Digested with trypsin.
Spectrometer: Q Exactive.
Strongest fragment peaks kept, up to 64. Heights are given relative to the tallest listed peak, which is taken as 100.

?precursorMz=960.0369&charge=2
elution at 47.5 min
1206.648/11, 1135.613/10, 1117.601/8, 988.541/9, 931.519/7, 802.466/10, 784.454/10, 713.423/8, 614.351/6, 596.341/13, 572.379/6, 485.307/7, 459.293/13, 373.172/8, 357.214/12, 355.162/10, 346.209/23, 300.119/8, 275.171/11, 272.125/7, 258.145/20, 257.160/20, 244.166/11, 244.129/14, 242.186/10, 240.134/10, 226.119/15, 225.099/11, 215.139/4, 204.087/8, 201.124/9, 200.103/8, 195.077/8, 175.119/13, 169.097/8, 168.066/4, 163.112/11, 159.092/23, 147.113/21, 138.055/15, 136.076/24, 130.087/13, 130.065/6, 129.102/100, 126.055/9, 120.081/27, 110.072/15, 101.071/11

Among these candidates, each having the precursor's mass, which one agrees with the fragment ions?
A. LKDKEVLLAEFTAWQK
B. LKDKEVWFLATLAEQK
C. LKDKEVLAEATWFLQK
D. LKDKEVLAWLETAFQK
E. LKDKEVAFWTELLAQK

Option E. b and y ions with a match: 8 for A, 8 for B, 8 for C, 8 for D and 17 for E.

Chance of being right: 99%
Assigned peaks: 129.102 -> y1-H2O, 120.081 -> imm F, 346.209 -> y3, 159.092 -> imm W, 147.113 -> y1, 258.145 -> y2-NH3, 257.160 -> y2-H2O, 244.129 -> int(KD), 596.341 -> b5-H2O, 459.293 -> y4, 130.087 -> y1-NH3, 357.214 -> b3, 275.171 -> y2, 101.071 -> imm Q, 1206.648 -> y10, 802.466 -> y7, 242.186 -> b2, 784.454 -> b7, 1135.613 -> y9, 355.162 -> int(DKE-H2O), 988.541 -> y8, 713.423 -> b6, 1117.601 -> b9, 200.103 -> int(AQ), 373.172 -> int(DKE), 931.519 -> b8, 485.307 -> b4, 572.379 -> y5, 614.351 -> b5